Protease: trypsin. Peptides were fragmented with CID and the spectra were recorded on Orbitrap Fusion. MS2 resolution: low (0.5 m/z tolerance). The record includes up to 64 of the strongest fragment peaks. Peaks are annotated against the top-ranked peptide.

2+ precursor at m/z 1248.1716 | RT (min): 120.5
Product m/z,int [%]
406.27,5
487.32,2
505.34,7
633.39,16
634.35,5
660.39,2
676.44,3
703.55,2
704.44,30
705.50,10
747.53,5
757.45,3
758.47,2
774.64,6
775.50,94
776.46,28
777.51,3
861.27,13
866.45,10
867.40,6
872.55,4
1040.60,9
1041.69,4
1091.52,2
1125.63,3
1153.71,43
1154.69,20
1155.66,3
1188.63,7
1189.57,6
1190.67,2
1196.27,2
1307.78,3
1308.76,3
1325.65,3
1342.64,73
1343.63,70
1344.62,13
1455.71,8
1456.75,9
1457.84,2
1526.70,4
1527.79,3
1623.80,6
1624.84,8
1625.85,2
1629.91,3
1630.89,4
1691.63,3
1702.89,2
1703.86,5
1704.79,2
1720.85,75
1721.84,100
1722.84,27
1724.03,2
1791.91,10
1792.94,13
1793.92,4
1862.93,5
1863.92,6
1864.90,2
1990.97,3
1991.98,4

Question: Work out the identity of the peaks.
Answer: 866.45: y7, 1091.52: y10 +PGA, 1188.63: y11 +P, 1342.64: y13 +PG, 1455.71: y14 +L, 1526.70: y15 +A, 1623.80: y16 +P, 1720.85: y17 +P, 861.27: y17^2+, 1791.91: y18 +A, 1862.93: y19 +A, 1990.97: y20 +Q, 406.27: b1 +[+304.2071]-T, 505.34: b2 +V, 633.39: b3 +Q, 704.44: b4 +A, 775.50: b5 +A, 872.55: b6 +P, 1040.60: b8 +PA, 1153.71: b9 +L, 1307.78: b11 +PG, 1629.91: b15, 1325.65: y13-NH3, 1702.89: y17-H2O, 1703.86: y17-NH3, 487.32: b2-H2O, 757.45: b5-H2O, 758.47: b5-NH3, 676.44: a4, 747.53: a5, 1125.63: a9, 634.35: b3 isotope, 705.50: b4 isotope, 776.46: b5 isotope, 867.40: y7 isotope, 1041.69: b8 isotope, 1154.69: b9 isotope, 1189.57: y11 isotope, 1308.76: b11 isotope, 1343.63: y13 isotope, 1527.79: y15 isotope, 1624.84: y16 isotope, 1630.89: b15 isotope, 1704.79: y17-NH3 isotope, 1792.94: y18 isotope, 1863.92: y19 isotope

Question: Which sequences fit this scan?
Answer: [+304.2071]-TVQAAPPALPGPPGAPVNMYSR, 99%

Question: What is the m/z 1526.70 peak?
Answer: The signal at m/z 1526.70 corresponds to y15, namely the last 15 residues (ALPGPPGAPVNMYSR), charge 1+.